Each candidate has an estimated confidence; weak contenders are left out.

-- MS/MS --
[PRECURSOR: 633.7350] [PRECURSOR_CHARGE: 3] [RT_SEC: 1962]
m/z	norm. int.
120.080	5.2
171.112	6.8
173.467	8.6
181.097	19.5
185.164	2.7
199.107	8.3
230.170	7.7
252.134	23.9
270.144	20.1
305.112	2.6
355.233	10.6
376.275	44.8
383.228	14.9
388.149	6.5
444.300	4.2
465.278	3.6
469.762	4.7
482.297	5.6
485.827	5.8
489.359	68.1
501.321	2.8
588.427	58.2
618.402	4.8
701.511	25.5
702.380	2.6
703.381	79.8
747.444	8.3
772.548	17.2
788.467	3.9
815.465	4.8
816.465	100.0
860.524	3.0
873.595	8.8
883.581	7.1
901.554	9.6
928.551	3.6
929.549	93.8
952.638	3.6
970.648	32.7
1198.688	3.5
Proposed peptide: [+229.1629]-TLGSDLIPTAIVIK[+229.1629] (very strong, 99%)
Calculated mass: 1898.1858 Da
Precursor mass error: -1.4 ppm
Protein: Uncharacterized protein (CTHT_0007650, G0RYR7)
Organism: Chaetomium thermophilum
Neutral mass: 1898.183 Da
Identified fragments: {"int. LG": 171.11, "int. PT-18": 181.10, "int. PT": 199.11, "whole tag": 230.17, "int. PTA-18": 252.13, "int. PTA": 270.14, "y(1)": 376.28, "int. IPTA": 383.23, "b(2)": 444.30, "int. PTAIV": 482.30, "y(7)^2": 485.83, "y(2)": 489.36, "b(3)": 501.32, "y(3)": 588.43, "y(4)": 701.51, "b(5)": 703.38, "y(5)": 772.55, "a(6)": 788.47, "b(6)": 816.47, "y(6)": 873.60, "a(7)": 901.55, "b(7)": 929.55, "y(7)-18": 952.64, "y(7)": 970.65, "b(10)": 1198.69}

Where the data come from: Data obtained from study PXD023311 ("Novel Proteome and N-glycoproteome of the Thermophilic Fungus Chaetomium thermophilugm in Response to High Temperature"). Taxon: Thermochaetoides thermophila. The sample: strain: CGMCC 3.17990; material: mycelium; medium: CCM medium; time: 3 days growth; temperature: 30, 50 and 55 °C mixed in one TMT set; fraction: 2. The peptides result from digestion with trypsin. MS2 spectra: HCD, acquired on Q Exactive Plus.